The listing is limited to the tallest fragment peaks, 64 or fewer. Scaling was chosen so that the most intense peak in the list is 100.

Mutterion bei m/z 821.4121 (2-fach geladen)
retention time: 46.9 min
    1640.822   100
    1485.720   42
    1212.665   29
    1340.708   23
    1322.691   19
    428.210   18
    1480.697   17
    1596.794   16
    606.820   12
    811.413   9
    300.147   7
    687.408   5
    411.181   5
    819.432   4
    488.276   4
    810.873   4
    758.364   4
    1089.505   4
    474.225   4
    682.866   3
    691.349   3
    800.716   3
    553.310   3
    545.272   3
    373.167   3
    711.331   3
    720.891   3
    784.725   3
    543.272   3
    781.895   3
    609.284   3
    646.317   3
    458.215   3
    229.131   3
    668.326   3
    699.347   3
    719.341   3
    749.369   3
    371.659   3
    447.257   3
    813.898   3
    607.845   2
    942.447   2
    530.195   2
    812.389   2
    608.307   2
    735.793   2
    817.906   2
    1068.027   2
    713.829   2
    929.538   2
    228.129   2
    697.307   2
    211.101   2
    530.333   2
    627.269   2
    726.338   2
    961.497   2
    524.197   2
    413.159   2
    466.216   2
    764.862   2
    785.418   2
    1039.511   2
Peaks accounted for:
  488.276 y4
  553.310 b4
  668.326 b5
  812.389 parent-H2O 2+
  1089.505 y10
  1485.720 y13
Best match: (cam)-VPWIDDNGTVQVNK (very low, 30%)

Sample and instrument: Protease for the digest: trypsin.